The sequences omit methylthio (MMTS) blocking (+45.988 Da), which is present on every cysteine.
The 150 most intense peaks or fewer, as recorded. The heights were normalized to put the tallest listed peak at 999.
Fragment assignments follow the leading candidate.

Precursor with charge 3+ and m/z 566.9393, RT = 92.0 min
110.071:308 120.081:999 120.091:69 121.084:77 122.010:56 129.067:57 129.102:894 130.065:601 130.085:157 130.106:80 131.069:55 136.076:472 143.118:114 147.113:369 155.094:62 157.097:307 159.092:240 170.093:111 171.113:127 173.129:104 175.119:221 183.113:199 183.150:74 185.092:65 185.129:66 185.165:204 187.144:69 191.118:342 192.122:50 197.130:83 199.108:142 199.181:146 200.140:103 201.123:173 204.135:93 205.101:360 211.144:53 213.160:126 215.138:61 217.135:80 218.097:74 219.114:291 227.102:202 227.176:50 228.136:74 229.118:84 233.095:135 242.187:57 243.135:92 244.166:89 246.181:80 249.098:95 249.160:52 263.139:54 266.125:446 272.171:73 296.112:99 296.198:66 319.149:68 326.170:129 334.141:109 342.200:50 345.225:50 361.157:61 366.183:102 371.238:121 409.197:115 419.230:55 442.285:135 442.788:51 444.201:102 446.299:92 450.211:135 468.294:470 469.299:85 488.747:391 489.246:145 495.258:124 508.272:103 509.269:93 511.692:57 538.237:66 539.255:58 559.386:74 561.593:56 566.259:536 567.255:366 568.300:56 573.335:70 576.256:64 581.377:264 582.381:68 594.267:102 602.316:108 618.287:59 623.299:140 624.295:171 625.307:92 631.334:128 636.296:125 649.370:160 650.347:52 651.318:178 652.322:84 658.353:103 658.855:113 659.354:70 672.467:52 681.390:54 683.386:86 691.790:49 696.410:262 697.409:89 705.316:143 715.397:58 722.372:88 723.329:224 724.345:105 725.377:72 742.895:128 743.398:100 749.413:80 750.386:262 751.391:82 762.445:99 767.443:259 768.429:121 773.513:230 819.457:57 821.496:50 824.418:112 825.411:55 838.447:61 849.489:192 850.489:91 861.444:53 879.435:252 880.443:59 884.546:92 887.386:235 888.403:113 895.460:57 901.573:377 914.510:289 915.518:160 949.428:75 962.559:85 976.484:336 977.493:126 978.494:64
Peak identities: [(147.113, "y1"), (296.112, "y2"), (409.197, "y3"), (205.101, "y3 2+"), (538.237, "y4"), (651.318, "y5"), (326.170, "y5 2+"), (750.386, "y6"), (879.435, "y7"), (976.484, "y8"), (488.747, "y8 2+"), (625.307, "y10 2+"), (266.125, "b2"), (450.211, "b4"), (636.296, "b5"), (723.329, "b6"), (949.428, "b8"), (129.102, "y1-H2O"), (130.085, "y1-NH3"), (249.098, "b2-NH3"), (618.287, "b5-H2O"), (705.316, "b6-H2O"), (568.300, "int PEVLE"), (110.071, "imm H"), (159.092, "imm W"), (130.106, "y1-H2O isotope"), (489.246, "y8 2+ isotope"), (652.322, "y5 isotope"), (751.391, "y6 isotope"), (880.443, "y7 isotope"), (977.493, "y8 isotope"), (978.494, "y8 2nd isotope")]
Putative peptide: HQPSWSPEVLELCK (99%)
Modified residues: only the fixed ones
Theoretical neutral mass: 1697.7905 Da
Precursor mass error: +3.2 ppm
Share of listed intensity explained: 28%
Backbone bonds with an ion: 11 of 13
Species: Rattus norvegicus

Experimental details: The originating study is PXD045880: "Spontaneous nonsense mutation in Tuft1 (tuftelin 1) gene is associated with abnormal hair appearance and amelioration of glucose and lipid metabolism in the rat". The biological material was derived from Rattus norvegicus. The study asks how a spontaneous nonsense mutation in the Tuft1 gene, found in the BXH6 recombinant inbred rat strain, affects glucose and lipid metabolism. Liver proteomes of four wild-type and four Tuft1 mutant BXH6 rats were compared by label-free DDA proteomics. Recorded for this sample: strain: BXH6 recombinant inbred; material: liver; genotype: wild type. The protease here was trypsin. MS2 spectra: HCD, acquired on Orbitrap Exploris 480.